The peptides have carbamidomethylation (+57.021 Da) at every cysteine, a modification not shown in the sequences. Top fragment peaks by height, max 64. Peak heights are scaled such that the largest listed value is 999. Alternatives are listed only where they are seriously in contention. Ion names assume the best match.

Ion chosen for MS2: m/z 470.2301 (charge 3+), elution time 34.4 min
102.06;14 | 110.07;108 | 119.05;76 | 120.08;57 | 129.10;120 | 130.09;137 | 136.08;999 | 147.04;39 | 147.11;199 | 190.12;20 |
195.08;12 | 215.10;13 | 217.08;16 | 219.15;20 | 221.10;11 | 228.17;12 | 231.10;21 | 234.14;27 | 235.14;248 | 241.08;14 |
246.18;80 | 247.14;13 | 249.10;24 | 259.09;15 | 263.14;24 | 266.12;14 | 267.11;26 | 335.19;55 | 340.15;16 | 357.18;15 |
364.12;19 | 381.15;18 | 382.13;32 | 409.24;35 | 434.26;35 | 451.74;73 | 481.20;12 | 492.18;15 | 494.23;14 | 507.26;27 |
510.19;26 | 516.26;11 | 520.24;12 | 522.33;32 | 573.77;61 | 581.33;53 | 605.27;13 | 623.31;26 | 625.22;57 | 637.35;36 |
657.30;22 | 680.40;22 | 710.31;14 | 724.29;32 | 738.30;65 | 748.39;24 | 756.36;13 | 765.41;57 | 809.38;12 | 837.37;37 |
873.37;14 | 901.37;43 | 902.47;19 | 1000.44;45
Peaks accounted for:
- 136.08: imm(Y)
- 235.14: a2
- 147.11: y1
- 130.09: y1-NH3
- 129.10: y1-H2O
- 110.07: imm(H)
- 246.18: y2
- 451.74: y7 2+
- 573.77: y9 2+
- 765.41: y6
- 1000.44: b8
- 637.35: y5
- 409.24: y3
- 382.13: DEH internal
- 522.33: y4
- 507.26: y8-H2O 2+
- 623.31: y10 2+
- 510.19: DEHQ internal
- 267.11: EH internal
- 249.10: EH-H2O internal
- 263.14: b2
- 748.39: y6-NH3
- 364.12: DEH-H2O internal
- 902.47: y7
- 381.15: HQD internal
- 357.18: QDL internal
- 266.12: HQ internal
- 494.23: HQDL internal
- 102.06: imm(E)
- 215.10: VD internal
- 481.20: VDEH internal
- 228.17: y2-H2O
- 520.24: QDLY internal
- 516.26: y8 2+
Sequence: YVDEHQDLYVK
Confidence: firm, 99%
Molecular formula: C64H93N15O21
Calculated monoisotopic mass: 1407.6670 Da
Mass error: +1.0 ppm
Explained intensity: 75%
Bond coverage: 10 of 10
Protein match: Cytosolic non-specific dipeptidase (cndp2, A0A8C4EXP8)
Position in protein: 10-20
Protein's organism: Dicentrarchus labrax
Order taken from the database: none

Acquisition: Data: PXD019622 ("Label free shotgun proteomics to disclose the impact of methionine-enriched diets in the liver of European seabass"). Sampled organism(s): Dicentrarchus labrax. Sample conditions: material: liver; time: 85 days of feeding. The proteins had been digested by trypsin. For these measurements the instrument was Q Exactive.